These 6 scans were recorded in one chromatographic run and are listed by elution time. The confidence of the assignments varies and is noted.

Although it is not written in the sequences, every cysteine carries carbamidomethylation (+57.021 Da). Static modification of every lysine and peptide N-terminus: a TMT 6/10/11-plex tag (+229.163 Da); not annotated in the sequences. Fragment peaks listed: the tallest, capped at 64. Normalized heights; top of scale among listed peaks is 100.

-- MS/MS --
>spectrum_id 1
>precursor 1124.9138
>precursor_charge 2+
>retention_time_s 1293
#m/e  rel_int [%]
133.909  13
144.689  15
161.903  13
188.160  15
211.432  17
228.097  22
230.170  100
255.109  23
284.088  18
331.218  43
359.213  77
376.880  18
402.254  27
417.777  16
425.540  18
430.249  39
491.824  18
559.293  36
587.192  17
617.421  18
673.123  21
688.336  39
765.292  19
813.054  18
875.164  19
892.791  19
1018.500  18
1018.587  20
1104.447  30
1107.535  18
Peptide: EAEEGEDDRDS[Phospho]ANGEDDS (0.90)
Theoretical neutral mass: 2247.8128 Da; Backbone bonds with an ion: 5 of 17
Matched peaks: [(230.170, "whole tag"), (331.218, "a1"), (359.213, "b1"), (402.254, "a2"), (430.249, "b2"), (559.293, "b3"), (688.336, "b4"), (1104.447, "b8")]

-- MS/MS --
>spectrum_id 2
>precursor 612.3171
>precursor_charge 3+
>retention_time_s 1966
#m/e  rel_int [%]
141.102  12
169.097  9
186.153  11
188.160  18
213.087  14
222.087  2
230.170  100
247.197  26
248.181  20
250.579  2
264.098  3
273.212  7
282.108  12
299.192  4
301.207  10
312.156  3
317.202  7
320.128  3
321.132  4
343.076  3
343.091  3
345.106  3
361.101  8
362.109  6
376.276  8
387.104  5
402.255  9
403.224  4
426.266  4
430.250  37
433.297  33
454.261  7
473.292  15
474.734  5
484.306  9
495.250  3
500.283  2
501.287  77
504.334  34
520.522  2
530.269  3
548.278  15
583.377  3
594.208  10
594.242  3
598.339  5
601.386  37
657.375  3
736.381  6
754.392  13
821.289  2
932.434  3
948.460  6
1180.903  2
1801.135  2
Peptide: AEAPSS[Phospho]PDVAPAGK (0.80) or AEAPS[Phospho]SPDVAPAGK (0.20)
The fragments leave the site open.
Matched peaks, assuming the first: [(141.102, "internal-AP-28"), (169.097, "internal-AP"), (213.087, "internal-PD"), (230.170, "whole tag"), (273.212, "a1"), (301.207, "b1"), (312.156, "internal-PDV"), (376.276, "y1"), (402.255, "a2"), (430.250, "b2"), (433.297, "y2"), (473.292, "a3"), (501.287, "b3"), (504.334, "y3"), (583.377, "y4-18"), (598.339, "b4"), (601.386, "y4"), (754.392, "b6-98")]

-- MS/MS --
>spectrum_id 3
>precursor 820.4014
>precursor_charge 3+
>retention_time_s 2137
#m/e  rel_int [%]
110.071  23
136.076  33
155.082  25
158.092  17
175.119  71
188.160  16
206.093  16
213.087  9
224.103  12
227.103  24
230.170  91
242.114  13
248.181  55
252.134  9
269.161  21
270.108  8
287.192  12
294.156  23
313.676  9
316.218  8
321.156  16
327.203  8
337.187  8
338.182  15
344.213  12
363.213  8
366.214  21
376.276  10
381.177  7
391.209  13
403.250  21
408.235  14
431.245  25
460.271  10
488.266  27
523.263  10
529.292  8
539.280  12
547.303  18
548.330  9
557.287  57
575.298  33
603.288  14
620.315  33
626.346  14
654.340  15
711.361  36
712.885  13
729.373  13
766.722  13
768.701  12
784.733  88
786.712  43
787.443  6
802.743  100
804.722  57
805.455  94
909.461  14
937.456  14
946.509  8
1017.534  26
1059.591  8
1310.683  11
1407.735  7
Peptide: GGSGS[Phospho]PGPEPPGRPDGPSLLYR (0.99)
Theoretical neutral mass: 2458.1845 Da; Backbone bonds with an ion: 9 of 21
Matched peaks: [(136.076, "Y immonium"), (158.092, "y1-17"), (175.119, "y1"), (224.103, "internal-GPS-18"), (230.170, "whole tag"), (242.114, "internal-GPS"), (252.134, "internal-PGP"), (270.108, "internal-PDG"), (287.192, "b1"), (316.218, "a2"), (321.156, "y2-17"), (338.182, "y2"), (344.213, "b2"), (381.177, "internal-PGPE"), (403.250, "a3"), (408.235, "internal-PPGR"), (431.245, "b3"), (460.271, "a4"), (488.266, "b4"), (523.263, "internal-PGRPD"), (557.287, "b5-98"), (620.315, "internal-PPGRPD"), (654.340, "b6-98"), (711.361, "b7-98"), (712.885, "y13^2"), (787.443, "y7-18"), (805.455, "y7"), (937.456, "b9-98"), (1017.534, "y9"), (1310.683, "y12-17"), (1407.735, "y13-17")]

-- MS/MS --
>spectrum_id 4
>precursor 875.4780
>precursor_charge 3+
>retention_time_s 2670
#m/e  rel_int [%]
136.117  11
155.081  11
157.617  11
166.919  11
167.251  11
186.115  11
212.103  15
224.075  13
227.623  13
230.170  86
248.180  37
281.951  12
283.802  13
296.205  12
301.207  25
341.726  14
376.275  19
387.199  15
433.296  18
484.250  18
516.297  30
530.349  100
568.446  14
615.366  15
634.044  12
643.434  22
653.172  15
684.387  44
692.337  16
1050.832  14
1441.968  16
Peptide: AQSVS[Phospho]PVQAPPPGGSAQLLPGK (0.85)
Theoretical neutral mass: 2623.4140 Da; Backbone bonds with an ion: 7 of 21
Matched peaks: [(155.081, "internal-PG"), (212.103, "internal-PGG"), (230.170, "whole tag"), (301.207, "b1"), (376.275, "y1"), (433.296, "y2"), (516.297, "b3"), (530.349, "y3"), (615.366, "b4"), (643.434, "y4"), (684.387, "b5-98")]

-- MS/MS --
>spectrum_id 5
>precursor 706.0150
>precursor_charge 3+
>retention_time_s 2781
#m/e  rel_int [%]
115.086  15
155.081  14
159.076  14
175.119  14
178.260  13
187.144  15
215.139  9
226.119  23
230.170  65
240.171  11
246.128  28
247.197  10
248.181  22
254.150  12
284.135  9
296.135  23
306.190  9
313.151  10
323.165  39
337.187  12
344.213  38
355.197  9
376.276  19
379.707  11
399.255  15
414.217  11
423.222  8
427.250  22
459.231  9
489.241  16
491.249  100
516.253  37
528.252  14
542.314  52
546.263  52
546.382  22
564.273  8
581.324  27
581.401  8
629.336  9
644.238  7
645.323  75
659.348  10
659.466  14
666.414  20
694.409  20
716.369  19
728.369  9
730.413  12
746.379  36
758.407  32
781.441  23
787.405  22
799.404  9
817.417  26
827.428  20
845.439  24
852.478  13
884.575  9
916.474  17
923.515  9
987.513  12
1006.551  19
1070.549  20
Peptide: NM[Oxidation]PGLSAATLASLGGTSS[Phospho]R (0.45) or NM[Oxidation]PGLSAATLASLGGTS[Phospho]SR (0.30) or NM[Oxidation]PGLSAATLASLGGT[Phospho]SSR (0.20)
The fragments leave the site open.
Matched peaks, assuming the first: [(175.119, "y1"), (230.170, "whole tag"), (344.213, "b1"), (355.197, "internal-PGLS"), (427.250, "b2-64"), (489.241, "y5-98"), (491.249, "b2"), (546.263, "y6-98"), (581.324, "b4-64"), (644.238, "y6"), (645.323, "b4"), (659.348, "y7-98"), (694.409, "b5-64"), (730.413, "a5"), (746.379, "y8-98"), (758.407, "b5"), (781.441, "b6-64"), (817.417, "y9-98"), (827.428, "b6-18"), (845.439, "b6"), (852.478, "b7-64"), (916.474, "b7"), (923.515, "b8-64"), (987.513, "b8"), (1070.549, "b9-18")]

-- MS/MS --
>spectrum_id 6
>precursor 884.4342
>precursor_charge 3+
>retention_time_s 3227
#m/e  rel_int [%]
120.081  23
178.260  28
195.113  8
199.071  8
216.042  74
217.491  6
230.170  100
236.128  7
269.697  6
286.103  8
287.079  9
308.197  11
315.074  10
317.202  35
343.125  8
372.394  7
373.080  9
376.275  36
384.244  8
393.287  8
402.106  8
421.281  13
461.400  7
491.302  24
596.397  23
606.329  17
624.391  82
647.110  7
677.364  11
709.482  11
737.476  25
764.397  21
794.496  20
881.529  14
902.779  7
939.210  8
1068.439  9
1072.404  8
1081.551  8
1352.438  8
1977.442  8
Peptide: SPPLIGSES[Phospho]AYESFLSADDK (0.50) or SPPLIGSESAY[Phospho]ESFLSADDK (0.25) or SPPLIGSESAYES[Phospho]FLSADDK (0.20)
The fragments leave the site open.
Matched peaks, assuming the first: [(120.081, "F immonium"), (195.113, "internal-PP"), (230.170, "whole tag"), (308.197, "internal-PPL"), (317.202, "b1"), (376.275, "y1"), (402.106, "internal-S[Phospho]AY"), (421.281, "internal-PPLI"), (491.302, "y2"), (596.397, "a4"), (606.329, "y3"), (624.391, "b4"), (677.364, "y4"), (709.482, "a5"), (737.476, "b5"), (764.397, "y5"), (794.496, "b6"), (881.529, "b7")]

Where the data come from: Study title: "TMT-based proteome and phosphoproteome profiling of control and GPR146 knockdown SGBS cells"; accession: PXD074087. The specimen is from Homo sapiens. The sample: strain: SGBS; material: preadipocyte cells; extract: TiO2-enriched phosphopeptides; multiplexed conditions: control and GPR146 knockdown, 3 replicates each. enzyme=trypsin. Instrument: Orbitrap Fusion Lumos; fragmentation: HCD.